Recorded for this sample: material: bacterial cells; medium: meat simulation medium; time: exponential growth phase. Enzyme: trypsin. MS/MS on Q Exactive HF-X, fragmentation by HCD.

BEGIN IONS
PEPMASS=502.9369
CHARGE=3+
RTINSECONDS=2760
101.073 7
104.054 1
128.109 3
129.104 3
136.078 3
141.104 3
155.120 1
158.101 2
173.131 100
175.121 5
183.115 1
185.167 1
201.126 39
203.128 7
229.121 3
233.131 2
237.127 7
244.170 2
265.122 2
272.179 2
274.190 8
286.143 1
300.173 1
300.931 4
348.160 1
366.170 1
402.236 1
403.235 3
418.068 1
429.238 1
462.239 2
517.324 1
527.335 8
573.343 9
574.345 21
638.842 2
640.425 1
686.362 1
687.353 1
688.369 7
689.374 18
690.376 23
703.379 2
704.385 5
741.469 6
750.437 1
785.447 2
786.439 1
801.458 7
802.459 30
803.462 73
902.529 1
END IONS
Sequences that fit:
1. MVYSLYHALNAPK (0.90)
Calculated monoisotopic mass: 1505.7701 Da
Matched intensity: 5%
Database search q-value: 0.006
Precursor neutral mass: 1505.789 Da
Ions assigned: y2 at 244.170 | y4 at 429.238 | y7 at 750.437 | y11(2+) at 638.842 | y12(2+) at 688.369 | y1-H2O at 129.104 | immonium M at 104.054 | immonium Y at 136.078